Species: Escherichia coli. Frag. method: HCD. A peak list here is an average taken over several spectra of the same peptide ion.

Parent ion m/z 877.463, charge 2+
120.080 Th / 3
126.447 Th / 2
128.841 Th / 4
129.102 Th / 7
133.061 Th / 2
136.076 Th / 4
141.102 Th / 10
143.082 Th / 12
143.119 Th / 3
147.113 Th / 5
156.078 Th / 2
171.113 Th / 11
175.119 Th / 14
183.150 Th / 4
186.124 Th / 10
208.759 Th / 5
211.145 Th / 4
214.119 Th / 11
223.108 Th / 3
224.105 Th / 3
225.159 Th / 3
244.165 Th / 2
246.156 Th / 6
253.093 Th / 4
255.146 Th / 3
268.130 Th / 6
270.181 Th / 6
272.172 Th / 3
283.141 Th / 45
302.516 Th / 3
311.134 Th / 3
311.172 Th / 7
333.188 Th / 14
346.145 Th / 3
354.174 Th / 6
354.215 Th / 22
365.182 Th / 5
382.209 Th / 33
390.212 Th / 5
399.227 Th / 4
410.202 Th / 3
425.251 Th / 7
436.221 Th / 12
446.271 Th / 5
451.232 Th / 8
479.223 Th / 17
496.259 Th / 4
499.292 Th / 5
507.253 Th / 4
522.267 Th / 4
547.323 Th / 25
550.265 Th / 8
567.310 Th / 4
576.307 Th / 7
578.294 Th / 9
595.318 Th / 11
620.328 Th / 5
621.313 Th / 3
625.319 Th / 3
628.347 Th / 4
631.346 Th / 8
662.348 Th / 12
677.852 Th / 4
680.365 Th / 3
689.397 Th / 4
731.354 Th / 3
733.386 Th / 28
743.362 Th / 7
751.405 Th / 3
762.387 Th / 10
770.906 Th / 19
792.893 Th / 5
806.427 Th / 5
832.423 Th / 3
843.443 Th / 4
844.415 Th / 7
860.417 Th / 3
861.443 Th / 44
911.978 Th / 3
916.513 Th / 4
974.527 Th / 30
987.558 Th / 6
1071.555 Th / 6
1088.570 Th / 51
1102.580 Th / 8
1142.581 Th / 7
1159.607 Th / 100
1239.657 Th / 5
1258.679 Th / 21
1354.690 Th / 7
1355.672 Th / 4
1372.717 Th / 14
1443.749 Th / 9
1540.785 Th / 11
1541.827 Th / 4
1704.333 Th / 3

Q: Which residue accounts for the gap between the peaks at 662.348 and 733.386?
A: The gap is 71.038, which matches alanine (A), residue mass 71.037.

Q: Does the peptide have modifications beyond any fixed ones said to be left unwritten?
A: The answer is no.

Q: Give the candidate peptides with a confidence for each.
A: AAAPANVANLQADTLSAR
Probability: 0.99

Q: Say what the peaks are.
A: b2 at 143.082, internal VA-CO at 143.119, internal VA at 171.113, y1 at 175.119, a3 at 186.124, b3 at 214.119, y2 at 246.156, internal PAN at 283.141, b4 at 311.172, y3 at 333.188, internal APAN at 354.174, a5 at 354.215, b5 at 382.209, y4 at 446.271, b6-NH3 at 479.223, y5 at 547.323, b7-NH3 at 578.294, b7 at 595.318, y6 at 662.348, y13-H2O 2+ at 677.852, y7 at 733.386, b9-H2O at 762.387, y15 2+ at 770.906, y16 2+ at 806.427, y8-NH3 at 844.415, y8 at 861.443, y9 at 974.527, y10 at 1088.570, y11-NH3 at 1142.581, y11 at 1159.607, y12 at 1258.679, y13 at 1372.717, y14 at 1443.749

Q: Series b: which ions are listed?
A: b2, b3, b4, b5 and b7.

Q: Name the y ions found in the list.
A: y1, y2, y3, y4, y5, y6, y7, y8, y9, y10, y11, y12, y13, y14, y15 and y16.